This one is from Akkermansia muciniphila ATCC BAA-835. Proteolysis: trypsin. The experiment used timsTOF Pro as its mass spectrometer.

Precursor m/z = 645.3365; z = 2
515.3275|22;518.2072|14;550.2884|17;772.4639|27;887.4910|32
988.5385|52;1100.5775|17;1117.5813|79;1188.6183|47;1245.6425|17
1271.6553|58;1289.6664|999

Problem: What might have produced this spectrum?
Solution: TAETDKELLNR
Chance of being right: 0.99

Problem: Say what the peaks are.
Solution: 515.33 [y4], 772.46 [y6], 887.49 [y7], 988.54 [y8], 1117.58 [y9], 1188.62 [y10], 518.21 [b5], 550.29 [y9-18^2], 1289.67 [precursor]